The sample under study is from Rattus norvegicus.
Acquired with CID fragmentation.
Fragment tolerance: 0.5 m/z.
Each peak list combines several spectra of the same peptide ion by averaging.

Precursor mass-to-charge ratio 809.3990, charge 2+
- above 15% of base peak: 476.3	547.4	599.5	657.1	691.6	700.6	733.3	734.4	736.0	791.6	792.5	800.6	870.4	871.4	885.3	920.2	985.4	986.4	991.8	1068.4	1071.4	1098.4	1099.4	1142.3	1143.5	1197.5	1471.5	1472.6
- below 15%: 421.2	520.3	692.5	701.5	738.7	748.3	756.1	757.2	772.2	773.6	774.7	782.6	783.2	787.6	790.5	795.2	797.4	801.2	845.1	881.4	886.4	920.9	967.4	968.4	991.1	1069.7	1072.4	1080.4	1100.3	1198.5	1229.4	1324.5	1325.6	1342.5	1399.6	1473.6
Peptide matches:
* FASDVIDHWASLEK 99%
PTMs: none
Elemental formula: C74H108N18O23
Theoretical neutral mass: 1616.7835 Da
Species: Rattus norvegicus
Order taken from the database: S3-D4
Marked peaks: 733.3: y6, 1098.4: y9, 700.6: y12^2, 985.4: y8, 1099.4: y9+i, 870.4: y7, 800.6: p-18^2, 986.4: y8+i, 1142.3: b10, 1471.5: b13, 599.5: y10^2, 871.4: y7+i, 476.3: y4, 885.3: b8, 736.0: y13^2, 1071.4: b9, 1472.6: b13+i, 734.4: y6+i, 1143.5: b10+i, 1197.5: y10, 1324.5: b12-18, 520.3: b5, 1342.5: b12, 886.4: b8+i, 748.3: b7, 1072.4: b9+i, 1325.6: b12-18+i, 421.2: b4, 1198.5: y10+i, 1229.4: b11, 1399.6: y12, 1080.4: y9-18, 967.4: y8-18